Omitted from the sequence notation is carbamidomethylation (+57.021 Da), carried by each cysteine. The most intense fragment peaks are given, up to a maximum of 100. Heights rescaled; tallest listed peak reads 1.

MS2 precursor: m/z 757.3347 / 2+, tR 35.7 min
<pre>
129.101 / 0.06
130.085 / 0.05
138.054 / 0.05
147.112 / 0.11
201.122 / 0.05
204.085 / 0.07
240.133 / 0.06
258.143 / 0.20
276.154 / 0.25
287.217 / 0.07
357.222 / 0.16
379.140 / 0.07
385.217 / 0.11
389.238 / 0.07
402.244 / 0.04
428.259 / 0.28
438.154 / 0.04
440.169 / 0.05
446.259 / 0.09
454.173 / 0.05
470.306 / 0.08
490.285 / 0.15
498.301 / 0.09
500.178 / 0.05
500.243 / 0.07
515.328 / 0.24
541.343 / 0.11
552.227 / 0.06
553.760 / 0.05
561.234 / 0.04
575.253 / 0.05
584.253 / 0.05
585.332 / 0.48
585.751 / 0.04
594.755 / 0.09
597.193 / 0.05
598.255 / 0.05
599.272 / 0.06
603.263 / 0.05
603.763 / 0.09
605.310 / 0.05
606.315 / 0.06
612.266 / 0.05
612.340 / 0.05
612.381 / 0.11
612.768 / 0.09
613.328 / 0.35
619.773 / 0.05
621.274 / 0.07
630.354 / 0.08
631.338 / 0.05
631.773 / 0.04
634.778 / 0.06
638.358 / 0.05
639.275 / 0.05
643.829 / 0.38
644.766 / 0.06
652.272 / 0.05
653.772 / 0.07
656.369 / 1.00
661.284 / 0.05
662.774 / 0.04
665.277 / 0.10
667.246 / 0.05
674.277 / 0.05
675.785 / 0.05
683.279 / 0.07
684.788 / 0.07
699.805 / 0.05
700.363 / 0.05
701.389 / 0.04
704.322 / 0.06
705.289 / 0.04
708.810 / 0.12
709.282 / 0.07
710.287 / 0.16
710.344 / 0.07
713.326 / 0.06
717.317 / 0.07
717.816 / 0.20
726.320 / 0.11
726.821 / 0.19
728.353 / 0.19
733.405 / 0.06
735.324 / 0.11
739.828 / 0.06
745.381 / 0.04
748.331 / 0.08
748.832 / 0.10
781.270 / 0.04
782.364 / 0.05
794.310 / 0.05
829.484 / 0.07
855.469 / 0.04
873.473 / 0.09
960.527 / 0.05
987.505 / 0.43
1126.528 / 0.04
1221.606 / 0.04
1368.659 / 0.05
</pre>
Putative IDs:
1. LDLRDDKDTIEK + an iron(III) ion in place of three protons (+52.911 Da) (site open) [probable]
Observed mass: 1512.655 Da
Explained peaks:
* 129.101 = y1-H2O
* 130.085 = y1-NH3
* 147.112 = y1
* 201.122 = a2
* 258.143 = y2-H2O
* 276.154 = y2
* 389.238 = y3
* 470.306 = a4
* 490.285 = y4
* 498.301 = b4
* 500.178 = y8-NH3²⁺
* 585.332 = a5
* 605.310 = y5
* 613.328 = b5
* 733.405 = y6
* 748.331 = precursor-H2O²⁺
* 748.832 = precursor-H2O²⁺ iso1
* 781.270 = b6

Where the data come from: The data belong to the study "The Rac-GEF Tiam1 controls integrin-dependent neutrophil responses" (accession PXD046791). The origin of the sample is Mus musculus. Recorded for this sample: material: neutrophils; treatment: fMLP; bait GST-Rac1-G15A; extract: GST-Rac1-G15A pull-down, high-pH reversed-phase fractions. Enzyme used for proteolysis: trypsin. Spectra were recorded on Orbitrap Fusion Lumos using HCD fragmentation.